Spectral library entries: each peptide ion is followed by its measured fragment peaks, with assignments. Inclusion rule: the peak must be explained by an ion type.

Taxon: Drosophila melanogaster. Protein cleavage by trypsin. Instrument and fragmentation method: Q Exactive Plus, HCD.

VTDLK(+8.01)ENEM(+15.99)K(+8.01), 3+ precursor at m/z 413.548
86.097 | 45 "immonium L/I"
102.055 | 14 "immonium E"
137.117 | 79 "y1-H2O+"
155.127 | 18 "y1+"
173.129 | 59 "a2+"
183.113 | 6 "b2-H2O+"
189.087 | 7 "int. TD-CO"
201.124 | 42 "b2+"
217.082 | 20 "int. TD"
238.165 | 9 "y2-CH4SO+"
250.201 | 6 "int. LK(+8.01)"
302.162 | 19 "y2+"
373.705 | 6 "y6-CH4SO++"
405.704 | 25 "y6++"
430.247 | 23 "y7-CH4SO++"
462.246 | 61 "y7++"
487.761 | 27 "y8-CH4SO++"
519.760 | 60 "y8++"
538.284 | 55 "y9-CH4SO++"
545.249 | 8 "y4+"
561.279 | 11 "y9-H2O++"
570.283 | 100 "y9++"
610.293 | 10 "y5-CH4SO+"
656.281 | 5 "y5-H2O+"
674.291 | 25 "y5+"
746.402 | 9 "y6-CH4SO+"
810.401 | 19 "y6+"
923.484 | 6 "y7+"
Estimated confidence: 99%

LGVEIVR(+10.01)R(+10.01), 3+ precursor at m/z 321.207
72.082 | 5 "immonium V"
84.045 | 1 "immonium E-H2O"
86.097 | 63 "immonium L/I"
102.055 | 2 "immonium E"
129.103 | 10 "int. GV-CO"
143.118 | 2 "a2+"
157.097 | 4 "int. GV"
171.113 | 2 "b2+"
185.127 | 8 "y1+"
282.198 | 6 "y4++"
286.140 | 2 "int. GVE"
346.720 | 8 "y5++"
396.254 | 15 "y6++"
424.765 | 100 "y7++"
450.305 | 1 "y3+"
563.390 | 1 "y4+"
692.434 | 1 "y5+"
Estimated confidence: 99%

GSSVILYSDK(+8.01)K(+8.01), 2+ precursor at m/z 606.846
86.097 | 33 "immonium L/I"
117.066 | 6 "a2+"
137.117 | 18 "y1-H2O+"
145.061 | 10 "b2+"
155.127 | 17 "y1+"
159.113 | 11 "int. SV-CO"
185.165 | 6 "int. VI-CO"
187.108 | 8 "int. SV"
213.160 | 4 "int. VI"
214.082 | 40 "b3-H2O+"
232.093 | 17 "b3+"
273.226 | 4 "y2-H2O+"
282.181 | 5 "int. SVI-H2O"
291.236 | 39 "y2+"
300.192 | 6 "int. SVI"
303.167 | 20 "a4+"
313.151 | 55 "b4-H2O+"
331.161 | 37 "b4+"
339.177 | 4 "int. SDK(+8.01)"
406.263 | 5 "y3+"
416.251 | 12 "a5+"
426.235 | 14 "b5-H2O+"
441.768 | 9 "y7++"
444.246 | 17 "b5+"
491.302 | 11 "y8++"
493.296 | 23 "y4+"
502.238 | 4 "int. YSDK(+8.01)"
525.813 | 9 "y9-H2O++"
534.818 | 22 "y9++"
539.320 | 5 "b6-H2O+"
557.331 | 5 "b6+"
578.334 | 5 "y10++"
597.842 | 7 "p-H2O++"
656.359 | 60 "y5+"
769.443 | 92 "y6+"
864.516 | 4 "y7-H2O+"
882.527 | 100 "y7+"
981.596 | 15 "y8+"
1068.626 | 9 "y9+"
Estimated confidence: 99%